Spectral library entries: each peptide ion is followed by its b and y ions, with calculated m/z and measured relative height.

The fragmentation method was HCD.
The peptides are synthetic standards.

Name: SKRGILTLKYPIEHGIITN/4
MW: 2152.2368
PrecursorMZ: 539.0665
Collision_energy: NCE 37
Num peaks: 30
133.061 100 y1
216.134 2 b2
219.147 3 b6^3
234.108 19 y2
328.216 5 b6^2
372.235 3 b3
378.740 8 b7^2
387.577 2 b10^3
392.203 1 y7^2
419.927 1 b11^3
435.282 12 b8^2
499.329 21 b9^2
500.636 2 b13^3
542.341 5 b5
546.323 40 b14^3
565.330 97 b15^3
580.861 36 b10^2
603.024 8 b16^3
629.388 3 b11^2
655.425 10 b6
685.930 5 b12^2
750.451 30 b13^2
756.473 7 b7
806.459 1 y14^2
818.980 3 b14^2
847.491 13 b15^2
869.557 19 b8
904.033 7 b16^2
997.652 7 b9
1160.715 3 b10

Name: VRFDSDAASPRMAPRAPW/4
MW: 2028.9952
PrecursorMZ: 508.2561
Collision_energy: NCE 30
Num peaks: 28
205.097 4 y1
256.177 6 b2
259.640 3 b4^2
302.150 6 y2
303.156 4 b5^2
313.674 1 y5^2
360.669 6 b6^2
373.187 8 y3
396.188 2 b7^2
403.245 1 b3
492.763 2 y8^2
518.272 20 b4
541.290 35 y9^2
576.958 2 b16^3
584.806 86 y10^2
605.304 14 b5
620.324 100 y11^2
626.341 8 y5
644.316 3 y17^3
655.843 58 y12^2
697.378 1 y6
713.356 16 y13^2
720.331 47 b6
756.872 3 y14^2
791.368 18 b7
828.419 2 y7
829.415 1 b15^2
862.405 4 b8

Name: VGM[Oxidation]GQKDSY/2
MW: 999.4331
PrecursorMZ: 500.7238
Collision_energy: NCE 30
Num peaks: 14
157.097 35 b2
182.081 82 y1
269.113 26 y2
304.133 22 b3
410.187 15 b8^2
422.679 27 y7^2
451.190 20 y8^2
512.235 40 y4
640.294 10 y5
697.315 83 y6
732.334 11 b7
819.367 38 b8
844.351 29 y7
901.372 100 y8

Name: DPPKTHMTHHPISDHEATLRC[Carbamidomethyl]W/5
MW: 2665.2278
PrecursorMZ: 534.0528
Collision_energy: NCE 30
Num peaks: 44
205.097 5 y1
213.087 22 b2
310.140 2 b3
317.660 2 y4^2
338.674 3 b6^2
365.128 8 y2
368.184 7 y5^2
394.854 3 b10^3
403.703 3 y6^2
454.718 3 b8^2
463.219 3 y11^3
468.224 3 y7^2
493.910 8 b13^3
495.570 100 y12^3
521.229 27 y3
523.248 10 b9^2
532.253 5 b14^3
536.753 17 y8^2
541.256 25 y13^3
577.939 8 b15^3
586.943 5 y14^3
591.777 12 b10^2
594.267 3 y9^2
620.625 12 y15^3
620.953 10 b16^3
634.313 43 y4
637.783 32 y10^2
664.305 15 y16^3
676.341 2 b6
694.325 20 y11^2
709.992 10 y17^3
735.361 80 y5
740.362 23 b13^2
742.851 90 y12^2
743.674 30 y18^3
786.372 7 y19^3
797.875 5 b14^2
806.398 77 y6
811.381 8 y13^2
818.723 3 y20^3
935.440 20 y7
995.954 2 y16^2
1072.499 3 y8
1274.558 3 y10

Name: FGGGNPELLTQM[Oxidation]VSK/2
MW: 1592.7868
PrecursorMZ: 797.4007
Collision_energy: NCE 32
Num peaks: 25
147.113 11 y1
205.097 18 b2
234.145 27 y2
262.119 15 b3
319.140 14 b4
333.213 11 y3
433.183 44 b5
480.249 21 y4
530.236 4 b6
581.313 39 y10^2
608.307 18 y5
659.278 6 b7
709.355 60 y6
772.362 8 b8
822.439 48 y7
885.446 3 b9
935.523 43 y8
986.494 2 b10
1064.566 14 y9
1114.553 2 b11
1161.618 100 y10
1275.661 3 y11
1332.683 2 y12
1389.704 2 y13
1446.726 2 y14

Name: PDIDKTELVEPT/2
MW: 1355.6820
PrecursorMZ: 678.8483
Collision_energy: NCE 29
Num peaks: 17
120.066 16 y1
213.087 14 b2
217.118 100 y2
326.171 3 b3
346.161 6 y3
441.198 4 b4
456.737 2 b8^2
506.271 6 b9^2
558.313 1 y5
569.293 5 b5
619.319 6 b11^2
670.341 7 b6
799.383 5 b7
912.467 8 b8
1011.536 15 b9
1140.578 31 b10
1144.610 2 y10

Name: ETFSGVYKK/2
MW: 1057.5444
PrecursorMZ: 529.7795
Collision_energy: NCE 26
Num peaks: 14
147.113 24 y1
231.098 26 b2
275.208 14 y2
341.200 7 y6^2
378.166 2 b3
414.734 43 y7^2
438.271 26 y3
465.258 31 y8^2
537.340 10 y4
594.361 55 y5
681.393 86 y6
828.461 100 y7
912.446 10 b8
929.509 7 y8

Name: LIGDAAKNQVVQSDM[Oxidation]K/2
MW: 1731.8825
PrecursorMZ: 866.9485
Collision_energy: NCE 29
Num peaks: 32
147.113 12 y1
227.175 27 b2
284.197 3 b3
294.148 100 y2
399.224 15 b4
409.175 18 y3
470.261 18 b5
496.207 61 y4
541.298 21 b6
596.803 9 y10^2
624.266 45 y5
632.322 9 y11^2
667.840 30 y12^2
669.393 15 b7
720.378 9 b14^2
723.334 42 y6
725.354 6 y13^2
753.865 67 y14^2
783.436 15 b8
810.406 18 y15^2
822.403 21 y7
911.495 18 b9
950.461 12 y8
1010.563 36 b10
1064.504 48 y9
1109.631 33 b11
1192.599 27 y10
1237.690 21 b12
1263.636 18 y11
1334.673 12 y12
1439.749 30 b14
1506.722 21 y14

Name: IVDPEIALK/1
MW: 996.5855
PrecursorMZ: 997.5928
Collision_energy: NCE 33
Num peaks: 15
147.113 6 y1
213.160 3 b2
260.197 6 y2
328.187 14 b3
331.234 22 y3
425.239 2 b4
444.318 22 y4
554.282 29 b5
573.361 3 y5
667.366 17 b6
670.413 100 y6
738.403 24 b7
785.440 10 y7
851.487 5 b8
884.509 2 y8